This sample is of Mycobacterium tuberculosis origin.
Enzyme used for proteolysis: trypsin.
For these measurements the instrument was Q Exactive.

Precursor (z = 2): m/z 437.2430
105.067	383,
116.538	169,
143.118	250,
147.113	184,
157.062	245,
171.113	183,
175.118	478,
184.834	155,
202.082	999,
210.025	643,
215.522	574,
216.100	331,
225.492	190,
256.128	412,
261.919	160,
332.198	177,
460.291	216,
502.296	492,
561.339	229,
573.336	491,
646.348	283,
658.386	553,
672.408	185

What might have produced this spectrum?
SNVAGLNAK
Probability: 0.99

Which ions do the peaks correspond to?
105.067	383 unassigned,
116.538	169 unassigned,
143.118	250 unassigned,
147.113	184 y1,
157.062	245 unassigned,
171.113	183 unassigned,
175.118	478 unassigned,
184.834	155 unassigned,
202.082	999 b2,
210.025	643 unassigned,
215.522	574 unassigned,
216.100	331 unassigned,
225.492	190 unassigned,
256.128	412 unassigned,
261.919	160 unassigned,
332.198	177 y3,
460.291	216 unassigned,
502.296	492 y5,
561.339	229 unassigned,
573.336	491 y6,
646.348	283 unassigned,
658.386	553 unassigned,
672.408	185 y7